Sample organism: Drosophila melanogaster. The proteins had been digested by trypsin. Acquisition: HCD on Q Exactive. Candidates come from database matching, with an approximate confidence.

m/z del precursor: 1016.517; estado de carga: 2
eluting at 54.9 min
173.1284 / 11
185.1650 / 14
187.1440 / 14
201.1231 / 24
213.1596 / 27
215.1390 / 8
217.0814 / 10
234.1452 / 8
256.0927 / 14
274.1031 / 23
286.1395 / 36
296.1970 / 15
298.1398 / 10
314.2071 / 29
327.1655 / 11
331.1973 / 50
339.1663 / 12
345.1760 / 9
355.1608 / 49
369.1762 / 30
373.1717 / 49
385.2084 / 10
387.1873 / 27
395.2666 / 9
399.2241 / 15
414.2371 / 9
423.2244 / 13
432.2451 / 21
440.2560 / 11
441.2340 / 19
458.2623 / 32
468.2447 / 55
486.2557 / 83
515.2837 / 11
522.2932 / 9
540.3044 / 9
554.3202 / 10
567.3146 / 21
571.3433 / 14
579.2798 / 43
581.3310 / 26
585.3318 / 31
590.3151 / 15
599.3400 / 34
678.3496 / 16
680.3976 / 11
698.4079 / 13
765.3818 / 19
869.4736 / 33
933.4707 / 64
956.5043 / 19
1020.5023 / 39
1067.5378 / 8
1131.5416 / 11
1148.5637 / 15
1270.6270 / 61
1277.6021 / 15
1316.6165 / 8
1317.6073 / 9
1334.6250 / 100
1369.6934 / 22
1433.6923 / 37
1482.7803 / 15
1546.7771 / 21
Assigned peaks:
* 234.15 = y(2)+ +SK
* 331.20 = y(3)+ +P
* 432.25 = y(4)+ +T
* 579.28 = y(5)+ +M[Oxidation]
* 678.35 = y(6)+ +V
* 765.38 = y(7)+ +S
* 933.47 = y(9)+ +PA
* 1020.50 = y(10)+ +S
* 1148.56 = y(11)+ +Q
* 1277.60 = y(12)+ +E
* 1334.63 = y(13)+ +G
* 1433.69 = y(14)+ +V
* 1546.78 = y(15)+ +L
* 286.14 = b(3)+ +IGD
* 387.19 = b(4)+ +T
* 486.26 = b(5)+ +V
* 599.34 = b(6)+ +L
* 698.41 = b(7)+ +V
* 414.24 = y(4)-H2O+
* 515.28 = y(5)-CH4SO+
* 869.47 = y(9)-CH4SO+
* 956.50 = y(10)-CH4SO+
* 1131.54 = y(11)-NH3+
* 1270.63 = y(13)-CH4SO+
* 1316.62 = y(13)-H2O+
* 1317.61 = y(13)-NH3+
* 1369.69 = y(14)-CH4SO+
* 1482.78 = y(15)-CH4SO+
* 369.18 = b(4)-H2O+
* 468.24 = b(5)-H2O+
* 581.33 = b(6)-H2O+
* 680.40 = b(7)-H2O+
* 458.26 = a(5)+
* 571.34 = a(6)+
* 173.13 = int(TV-CO)
* 185.17 = int(VL-CO)
* 201.12 = int(TV)
* 213.16 = int(VL)
* 217.08 = int(DT)
* 256.09 = int(GDT-H2O)
* 274.10 = int(GDT)
* 296.20 = int(TVL-H2O)
* 314.21 = int(TVL)
* 373.17 = int(GDTV)
* 399.22 = int(LVGE)
Top hit: IGDTVLVGEQSPASVM[Oxidation]TPSK (firm, 99%)
Modifications: oxidation on M16
Calculated monoisotopic mass: 2031.0194 Da
Intensity explained: 82%
Bond coverage: 15 of 19
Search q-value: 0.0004
Taxon: Drosophila melanogaster
Measured neutral mass: 2031.019 Da
Residues the ladder does not order: I1-D3, P12-A13, S19-K20